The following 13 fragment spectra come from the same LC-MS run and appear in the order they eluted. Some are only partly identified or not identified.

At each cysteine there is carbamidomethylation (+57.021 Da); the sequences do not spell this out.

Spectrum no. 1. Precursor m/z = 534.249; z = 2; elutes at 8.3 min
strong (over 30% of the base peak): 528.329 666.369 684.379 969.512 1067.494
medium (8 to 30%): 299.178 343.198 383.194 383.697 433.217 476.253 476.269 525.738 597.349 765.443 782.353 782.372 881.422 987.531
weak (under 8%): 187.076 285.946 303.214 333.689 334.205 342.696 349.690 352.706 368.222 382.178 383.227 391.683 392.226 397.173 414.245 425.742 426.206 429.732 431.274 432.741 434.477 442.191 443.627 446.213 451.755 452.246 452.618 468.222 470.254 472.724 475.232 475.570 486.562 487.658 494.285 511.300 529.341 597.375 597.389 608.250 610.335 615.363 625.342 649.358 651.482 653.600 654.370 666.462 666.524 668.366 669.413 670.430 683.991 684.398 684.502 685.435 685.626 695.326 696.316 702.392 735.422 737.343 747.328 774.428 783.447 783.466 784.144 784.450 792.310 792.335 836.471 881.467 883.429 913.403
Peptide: DAVSS[Phospho]PQKR
Probability correct: 99%
Share of listed intensity explained: 42% | From protein: RNA polymerase II elongation factor ELL2 (ELL2, O00472)
Explained peaks:
y2 +KR	303.214
y3 +Q	431.274
y4 +P	528.329
y5 +S[Phospho]	695.326
y6 +S	782.353
y6^2	391.683
y7 +V	881.422
y3-NH3	414.245
y4-NH3	511.300
y5-H3PO4	597.349
y5-H3PO4^2	299.178
y6-H3PO4	684.379
y6-H3PO4^2	342.696
y7-H3PO4	783.447
y7-H3PO4^2	392.226
y8-NH3^2	468.222
b5-H3PO4	442.191
precursor-NH3^2	525.738
precursor	1067.494

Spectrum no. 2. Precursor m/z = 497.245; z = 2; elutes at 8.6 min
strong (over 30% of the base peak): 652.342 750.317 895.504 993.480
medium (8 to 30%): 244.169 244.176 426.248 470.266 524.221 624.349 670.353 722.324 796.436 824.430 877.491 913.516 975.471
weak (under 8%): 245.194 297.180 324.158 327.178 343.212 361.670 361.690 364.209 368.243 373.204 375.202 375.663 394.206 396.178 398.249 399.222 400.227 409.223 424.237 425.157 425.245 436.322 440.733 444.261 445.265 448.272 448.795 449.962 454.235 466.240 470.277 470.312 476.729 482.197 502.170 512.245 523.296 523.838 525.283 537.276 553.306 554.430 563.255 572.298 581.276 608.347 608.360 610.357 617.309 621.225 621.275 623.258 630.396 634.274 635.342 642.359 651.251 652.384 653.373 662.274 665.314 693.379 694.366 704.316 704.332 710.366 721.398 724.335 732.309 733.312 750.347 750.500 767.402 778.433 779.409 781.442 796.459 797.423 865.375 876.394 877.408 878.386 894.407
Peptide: VSRT[Phospho]PEPK
Probability correct: 90%
Lower-ranked matches: VS[Phospho]RTPEPK, probability 10%
Share of listed intensity explained: 48% | From protein: Serine/arginine repetitive matrix protein 1 (SRRM1, Q8IYB3)
Explained peaks for the first candidate:
y2 +PK	244.169
y3 +E	373.204
y4 +P	470.266
y7 +SRT[Phospho]	894.407
b3 +VSR	343.212
b4 +T[Phospho]	524.221
b5 +P	621.275
b6 +E	750.317
b6^2	375.663
y5-H3PO4	553.306
y7-H3PO4	796.436
y7-H2O	876.394
b4-H3PO4	426.248
b5-H3PO4	523.296
b6-H3PO4	652.342
b6-H2O	732.309
b7-H3PO4^2	375.202
a6	722.324
precursor	993.480
int. SRT[Phospho]	425.157

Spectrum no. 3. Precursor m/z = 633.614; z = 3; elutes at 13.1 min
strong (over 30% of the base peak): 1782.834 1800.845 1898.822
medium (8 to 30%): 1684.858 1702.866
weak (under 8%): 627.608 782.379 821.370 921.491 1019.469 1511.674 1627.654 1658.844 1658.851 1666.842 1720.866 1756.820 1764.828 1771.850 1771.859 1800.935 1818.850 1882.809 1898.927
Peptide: RPAEATSS[Phospho]PTS[Phospho]PERPR
Probability correct: 45%
Lower-ranked matches: RPAEATS[Phospho]SPTS[Phospho]PERPR, probability 5%
Explained peaks for the first candidate:
y6	821.370
y8 +PT	1019.469
b14	1627.654
y8-H3PO4	921.491
b8-H3PO4	782.379
precursor-H2O^3	627.608
precursor	1898.822

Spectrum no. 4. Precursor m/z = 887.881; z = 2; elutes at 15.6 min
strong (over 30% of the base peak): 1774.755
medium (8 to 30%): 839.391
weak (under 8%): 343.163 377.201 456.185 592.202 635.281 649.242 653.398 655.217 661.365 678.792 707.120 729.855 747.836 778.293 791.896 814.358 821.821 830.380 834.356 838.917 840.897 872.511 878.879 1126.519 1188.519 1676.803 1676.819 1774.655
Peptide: S[Phospho]LGSSHSNSSSSSLTEK
Probability correct: 55%
Explained peaks:
y3 +TEK	377.201
y11	1126.519
y15^2	747.836
b6	649.242
precursor-H2O^2	878.879
precursor	1774.755

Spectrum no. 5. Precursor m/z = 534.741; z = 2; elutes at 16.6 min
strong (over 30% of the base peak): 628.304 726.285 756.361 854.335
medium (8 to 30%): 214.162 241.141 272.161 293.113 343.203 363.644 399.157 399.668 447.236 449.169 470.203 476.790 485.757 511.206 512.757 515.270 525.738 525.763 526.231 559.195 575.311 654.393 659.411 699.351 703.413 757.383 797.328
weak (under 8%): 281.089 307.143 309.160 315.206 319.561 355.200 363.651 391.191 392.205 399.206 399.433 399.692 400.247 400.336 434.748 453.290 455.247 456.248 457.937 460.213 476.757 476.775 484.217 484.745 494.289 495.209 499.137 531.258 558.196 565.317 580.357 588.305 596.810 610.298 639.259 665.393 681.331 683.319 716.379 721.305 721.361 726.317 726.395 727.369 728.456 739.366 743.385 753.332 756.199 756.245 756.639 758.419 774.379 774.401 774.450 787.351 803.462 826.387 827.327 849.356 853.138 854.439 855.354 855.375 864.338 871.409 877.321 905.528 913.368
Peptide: TLGAPAS[Phospho]SER
Probability correct: 90%
Lower-ranked matches: TLGAPASS[Phospho]ER, probability 10%
Share of listed intensity explained: 48% | From protein: RNA polymerase II subunit A C-terminal domain phosphatase (CTDP1, Q9Y5B0)
Explained peaks for the first candidate:
y3 +SER	391.191
y4 +S[Phospho]	558.196
y6 +PA	726.285
y6^2	363.644
y7 +A	797.328
y7^2	399.157
y8 +G	854.335
y9^2 +L	484.217
b3 +TLG	272.161
b4 +A	343.203
y4-H3PO4	460.213
y5-H3PO4	531.258
y6-H3PO4	628.304
y7-H3PO4	699.351
y8-H3PO4	756.361
a4	315.206
precursor-H3PO4^2	485.757
precursor-H2O^2	525.738
precursor-NH3^2	526.231

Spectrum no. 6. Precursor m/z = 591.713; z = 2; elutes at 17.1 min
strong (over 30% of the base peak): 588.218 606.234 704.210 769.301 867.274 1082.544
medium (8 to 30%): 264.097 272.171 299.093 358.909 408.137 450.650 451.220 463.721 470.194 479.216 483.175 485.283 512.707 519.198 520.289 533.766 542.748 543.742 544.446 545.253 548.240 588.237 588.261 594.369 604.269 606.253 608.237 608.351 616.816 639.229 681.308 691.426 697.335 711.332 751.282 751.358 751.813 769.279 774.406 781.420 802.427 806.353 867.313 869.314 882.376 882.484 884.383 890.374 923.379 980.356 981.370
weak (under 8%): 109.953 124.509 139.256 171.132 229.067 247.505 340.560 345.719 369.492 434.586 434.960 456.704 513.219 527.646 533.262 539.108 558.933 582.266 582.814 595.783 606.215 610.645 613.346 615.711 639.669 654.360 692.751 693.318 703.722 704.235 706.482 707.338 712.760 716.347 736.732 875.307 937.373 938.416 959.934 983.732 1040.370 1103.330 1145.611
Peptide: SDLYSS[Phospho]CDR
Probability correct: 95%
Share of listed intensity explained: 27% | From protein: RNA binding motif protein, X-linked-like-1 (RBMXL1, Q96E39)
Explained peaks:
y5	704.210
y6 +Y	867.274
y7 +L	980.356
b4	479.216
y4-H3PO4	519.198
y5-H3PO4	606.234
y6-H3PO4	769.301
y7-H3PO4	882.376
b5-H2O	548.240
a4	451.220

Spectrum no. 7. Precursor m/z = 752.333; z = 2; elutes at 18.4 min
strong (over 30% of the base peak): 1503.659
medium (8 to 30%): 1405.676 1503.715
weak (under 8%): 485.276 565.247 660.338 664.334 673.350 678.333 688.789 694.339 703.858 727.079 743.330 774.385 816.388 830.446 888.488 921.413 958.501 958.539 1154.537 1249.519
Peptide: KQDLS[Phospho]SSLTDDSK
Probability correct: 35%
Lower-ranked matches: KQDLSS[Phospho]SLTDDSK, probability 30%; KQDLSSS[Phospho]LTDDSK, probability 20%
From protein: Dual E2 ubiquitin-conjugating enzyme/E3 ubiquitin-protein ligase BIRC6 (BIRC6, Q9NR09)
Explained peaks for the first candidate:
y5	565.247
y6 +L	678.333
b4	485.276
b8-H2O	921.413
precursor-H2O^2	743.330
precursor	1503.659

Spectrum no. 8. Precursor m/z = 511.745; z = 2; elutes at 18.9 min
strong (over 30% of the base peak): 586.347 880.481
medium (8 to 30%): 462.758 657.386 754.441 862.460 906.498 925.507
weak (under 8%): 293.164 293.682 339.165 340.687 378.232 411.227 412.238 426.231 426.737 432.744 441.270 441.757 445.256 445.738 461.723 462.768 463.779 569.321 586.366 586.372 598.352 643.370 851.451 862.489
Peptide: TS[Phospho]PAPWKR
Probability correct: 90%
Lower-ranked matches: T[Phospho]SPAPWKR, probability 5%
Share of listed intensity explained: 31% | From protein: Serine/arginine repetitive matrix protein 2 (SRRM2, Q9UQ35)
Explained peaks for the first candidate:
y4	586.347
y4^2	293.682
y5 +A	657.386
y6 +P	754.441
y4-NH3	569.321
y7-H3PO4^2	412.238
b4-H3PO4	339.165
precursor-H3PO4^2	462.758

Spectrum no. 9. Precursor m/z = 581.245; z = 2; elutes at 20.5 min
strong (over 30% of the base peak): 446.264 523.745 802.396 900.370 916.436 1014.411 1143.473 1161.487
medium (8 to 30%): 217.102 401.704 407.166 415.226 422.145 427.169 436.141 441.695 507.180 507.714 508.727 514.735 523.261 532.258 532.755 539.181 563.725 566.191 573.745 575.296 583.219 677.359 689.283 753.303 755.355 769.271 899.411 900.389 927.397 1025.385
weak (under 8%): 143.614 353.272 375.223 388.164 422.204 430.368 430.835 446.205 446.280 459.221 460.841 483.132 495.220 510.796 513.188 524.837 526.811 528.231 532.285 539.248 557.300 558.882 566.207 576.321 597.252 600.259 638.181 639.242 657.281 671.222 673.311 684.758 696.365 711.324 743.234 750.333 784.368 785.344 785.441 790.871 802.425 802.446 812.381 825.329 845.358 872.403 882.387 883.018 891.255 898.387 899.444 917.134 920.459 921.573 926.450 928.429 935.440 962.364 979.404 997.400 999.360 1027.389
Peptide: FNGS[Phospho]TEALDK
Probability correct: 98%
Share of listed intensity explained: 33% | From protein: Neurabin-2 (PPP1R9B, Q96SB3)
Explained peaks:
y3 +LDK	375.223
y4 +A	446.264
y5 +E	575.296
y8 +GS[Phospho]T	900.370
y9 +N	1014.411
y9^2	507.714
y5-H2O	557.300
y7-H2O	825.329
y8-H3PO4	802.396
y8-H3PO4^2	401.704
y9-H3PO4	916.436
y9-NH3	997.400
b4-H3PO4	388.164
b7-H3PO4	689.283
precursor-H3PO4^2	532.258
precursor	1161.487

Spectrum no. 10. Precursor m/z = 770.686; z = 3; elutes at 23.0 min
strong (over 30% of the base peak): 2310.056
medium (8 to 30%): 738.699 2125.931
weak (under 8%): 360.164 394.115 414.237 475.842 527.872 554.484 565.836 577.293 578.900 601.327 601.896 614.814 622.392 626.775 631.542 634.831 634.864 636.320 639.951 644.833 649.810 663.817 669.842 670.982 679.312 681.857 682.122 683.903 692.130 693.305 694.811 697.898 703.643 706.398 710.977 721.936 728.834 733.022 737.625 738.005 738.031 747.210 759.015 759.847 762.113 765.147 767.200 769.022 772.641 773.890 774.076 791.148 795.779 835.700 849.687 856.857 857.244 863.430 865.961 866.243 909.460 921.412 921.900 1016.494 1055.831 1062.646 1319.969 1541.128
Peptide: ALPTSKPEGS[Phospho]LHSS[Phospho]PVGPSSSK
Probability correct: 10%
Lower-ranked matches: ALPTSKPEGSLHS[Phospho]S[Phospho]PVGPSSSK, probability 5%; ALPTSKPEGSLHSS[Phospho]PVGPSSS[Phospho]K, probability 5%; ALPTSKPEGSLHSS[Phospho]PVGPS[Phospho]SSK, probability 5%
Explained peaks for the first candidate:
y16^2	856.857
y20	2125.931
b12^2	649.810
y14-H3PO4^2	694.811
precursor-H3PO4^3	738.031
precursor	2310.056

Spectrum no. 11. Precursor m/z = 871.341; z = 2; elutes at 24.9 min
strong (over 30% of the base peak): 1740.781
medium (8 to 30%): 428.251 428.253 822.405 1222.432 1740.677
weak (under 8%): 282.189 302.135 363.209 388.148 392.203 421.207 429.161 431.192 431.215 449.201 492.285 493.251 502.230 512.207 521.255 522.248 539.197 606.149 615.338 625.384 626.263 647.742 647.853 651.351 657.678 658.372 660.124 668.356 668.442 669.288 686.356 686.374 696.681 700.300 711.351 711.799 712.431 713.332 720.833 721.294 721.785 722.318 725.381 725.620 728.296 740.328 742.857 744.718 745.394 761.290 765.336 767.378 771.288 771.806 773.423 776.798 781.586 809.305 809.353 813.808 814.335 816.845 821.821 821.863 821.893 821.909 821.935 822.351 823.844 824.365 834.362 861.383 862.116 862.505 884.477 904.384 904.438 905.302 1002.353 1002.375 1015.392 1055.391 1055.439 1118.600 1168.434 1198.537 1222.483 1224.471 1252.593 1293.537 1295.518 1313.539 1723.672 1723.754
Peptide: AETFAGYDCTNS[Phospho]PTK
Probability correct: 75%
Lower-ranked matches: AETFAGYDCTNSPT[Phospho]K, probability 10%
From protein: Rho guanine nucleotide exchange factor 18 (ARHGEF18, Q6ZSZ5)
Explained peaks for the first candidate:
y4	512.207
y5 +N	626.263
y8 +DCT	1002.353
y10 +GY	1222.432
y13^2 +TFA	771.288
b3 +AET	302.135
b4 +F	449.201
b7 +AGY	740.328
b9 +DC	1015.392
y8-H3PO4	904.384
b4-H2O	431.192
b5-H2O	502.230
b7-H2O	722.318
a4	421.207
precursor-H3PO4^2	822.351

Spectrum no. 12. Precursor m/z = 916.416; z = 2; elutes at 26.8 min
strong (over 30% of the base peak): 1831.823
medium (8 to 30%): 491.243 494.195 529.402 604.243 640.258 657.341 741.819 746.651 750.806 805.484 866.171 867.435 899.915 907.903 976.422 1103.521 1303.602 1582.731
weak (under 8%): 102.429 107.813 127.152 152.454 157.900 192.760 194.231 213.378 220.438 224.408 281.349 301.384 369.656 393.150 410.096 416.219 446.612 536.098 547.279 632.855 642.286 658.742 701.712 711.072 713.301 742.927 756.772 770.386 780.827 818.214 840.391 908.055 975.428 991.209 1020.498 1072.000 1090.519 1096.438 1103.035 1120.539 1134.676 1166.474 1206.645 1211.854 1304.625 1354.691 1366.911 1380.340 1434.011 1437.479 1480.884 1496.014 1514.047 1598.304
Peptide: SQANGAGALSYVS[Phospho]PNTSK
Probability correct: 25%
Lower-ranked matches: SQANGAGALSYVSPNTS[Phospho]K, probability 25%; SQANGAGALSYVSPNT[Phospho]SK, probability 5%
Explained peaks for the first candidate:
y6	713.301
y8 +YV	975.428
y12	1303.602
b9	770.386
b8-NH3	640.258
b10-NH3	840.391
precursor-H3PO4^2	867.435
precursor-NH3^2	907.903
precursor	1831.823

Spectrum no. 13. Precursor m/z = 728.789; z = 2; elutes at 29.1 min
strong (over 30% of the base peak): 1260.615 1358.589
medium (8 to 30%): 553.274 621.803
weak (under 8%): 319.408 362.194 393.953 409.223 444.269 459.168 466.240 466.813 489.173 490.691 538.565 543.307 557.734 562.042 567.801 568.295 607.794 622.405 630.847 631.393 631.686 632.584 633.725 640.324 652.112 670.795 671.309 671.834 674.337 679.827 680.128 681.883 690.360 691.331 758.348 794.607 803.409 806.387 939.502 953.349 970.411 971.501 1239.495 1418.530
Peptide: GS[Phospho]YVS[Phospho]IHSSGFR
Probability correct: 70%
Lower-ranked matches: GSY[Phospho]VS[Phospho]IHSSGFR, probability 20%
Explained peaks for the first candidate:
y4	466.240
y5 +S	553.274
y7 +IH	803.409
y8 +S[Phospho]	970.411
y9-H3PO4	971.501
b9-H3PO4^2	490.691

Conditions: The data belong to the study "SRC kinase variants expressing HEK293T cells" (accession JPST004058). In terms of species, the sample is from Homo sapiens. The sample: strain: HEK293T; material: cell lysate; extract: TiO2 phosphopeptide enrichment; genotype: GFP only (control). Enzyme: trypsin.